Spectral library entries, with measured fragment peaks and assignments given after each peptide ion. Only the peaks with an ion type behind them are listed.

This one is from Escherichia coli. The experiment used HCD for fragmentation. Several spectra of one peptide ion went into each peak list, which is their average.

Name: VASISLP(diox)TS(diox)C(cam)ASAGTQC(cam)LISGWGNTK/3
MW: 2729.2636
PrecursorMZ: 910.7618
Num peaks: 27
230.150 6 a3
240.134 100 b3-H2O
248.160 9 y2
254.150 18 internal ASI-H2O
258.145 99 b3
270.145 37 internal SIS-H2O
272.160 7 internal ASI
288.155 30 internal SIS
319.107 5 internal C(cam)AS
343.234 22 a4
345.177 9 y3-NH3
353.218 43 b4-H2O
359.193 12 internal ASIS
362.203 4 y3
371.229 14 b4
419.224 25 y4
440.250 46 b5-H2O
458.261 18 b5
553.335 15 b6-H2O
605.304 11 y5
662.326 22 y6
731.346 8 y7-H2O
749.357 52 y7
862.441 21 y8
975.522 9 y9
1135.566 16 y10
1421.681 7 y13
ID confidence: near certain, 99%